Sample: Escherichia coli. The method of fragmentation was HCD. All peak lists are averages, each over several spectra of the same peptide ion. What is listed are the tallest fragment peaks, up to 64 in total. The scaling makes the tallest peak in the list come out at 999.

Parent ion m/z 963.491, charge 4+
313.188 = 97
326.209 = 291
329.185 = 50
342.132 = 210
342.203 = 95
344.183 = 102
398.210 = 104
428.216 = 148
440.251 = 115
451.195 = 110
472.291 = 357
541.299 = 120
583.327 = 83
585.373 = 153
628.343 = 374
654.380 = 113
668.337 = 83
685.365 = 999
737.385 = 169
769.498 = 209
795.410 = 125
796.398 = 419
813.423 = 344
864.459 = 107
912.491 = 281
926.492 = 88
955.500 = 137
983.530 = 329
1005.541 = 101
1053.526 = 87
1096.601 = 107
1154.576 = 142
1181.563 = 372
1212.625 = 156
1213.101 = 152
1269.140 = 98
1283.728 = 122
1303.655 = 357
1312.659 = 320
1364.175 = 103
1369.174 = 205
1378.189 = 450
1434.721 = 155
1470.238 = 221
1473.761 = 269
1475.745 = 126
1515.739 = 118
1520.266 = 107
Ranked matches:
* DLSWITQHAEPFGIEITVRDDLSMIAVQGPNAQAK [high, 90%]
Modifications: none
Molecular formula: C170H268N46O54S
Monoisotopic mass: 3849.9360 Da
Backbone bonds with an ion: 9 of 34
Order not fixed by the main ion series: D1-E10, P11-L22, P30-K35
Peak annotations: y(3)-NH3 329.185, internal EIT 344.183, y(6) 628.343, y(7)-NH3 668.337, y(7) 685.365, y(8)-NH3 796.398, y(8) 813.423, y(9) 912.491, y(10) 983.530, b(10) 1181.563, b(22)++ 1269.140, b(23)-H2O++ 1303.655, b(23)++ 1312.659, b(24)-H2O++ 1369.174, b(24)++ 1378.189, b(25)++ 1434.721, b(26)++ 1470.238